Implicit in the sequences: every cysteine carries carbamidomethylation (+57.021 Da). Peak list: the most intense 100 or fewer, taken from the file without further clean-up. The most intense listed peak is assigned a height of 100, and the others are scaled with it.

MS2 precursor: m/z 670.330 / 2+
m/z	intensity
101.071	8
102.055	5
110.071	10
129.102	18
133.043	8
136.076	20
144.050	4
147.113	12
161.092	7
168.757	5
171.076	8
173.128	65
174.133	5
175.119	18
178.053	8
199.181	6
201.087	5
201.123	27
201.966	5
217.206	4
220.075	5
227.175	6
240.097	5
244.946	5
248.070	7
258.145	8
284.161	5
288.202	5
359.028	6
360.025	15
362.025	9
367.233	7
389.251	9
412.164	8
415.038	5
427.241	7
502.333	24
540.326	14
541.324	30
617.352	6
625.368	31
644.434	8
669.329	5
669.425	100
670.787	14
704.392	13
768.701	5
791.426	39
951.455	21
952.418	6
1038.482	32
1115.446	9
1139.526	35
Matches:
* SLTSCSSDLTLR (confidence 0.99)
Modifications: only the fixed ones
Elemental formula: C53H94N16O22S
Share of listed intensity explained: 42%
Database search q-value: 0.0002
Observed mass: 1338.645 Da
Identified fragments: 175.119 [y1] | 288.202 [y2] | 389.251 [y3] | 502.333 [y4] | 704.392 [y6] | 791.426 [y7] | 951.455 [y8] | 1038.482 [y9] | 1139.526 [y10] | 201.123 [b2] | 284.161 [b3-H2O] | 173.128 [a2] | 220.075 [internal SC-CO] | 248.070 [internal SC] | 133.043 [immonium C(cam)] | 174.133 [a2 M+1]

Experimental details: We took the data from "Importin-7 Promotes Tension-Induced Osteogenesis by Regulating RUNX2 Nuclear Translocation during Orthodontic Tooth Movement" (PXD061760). Source species: Rattus norvegicus. Experimental condition: material: bone marrow mesenchymal stem cells (lysate); pull-down: anti-IPO7 antibody; extract: immunoprecipitate. Digested with trypsin. The data come from Q Exactive. The software merged each recognised isotope cluster into one peak at charge 1.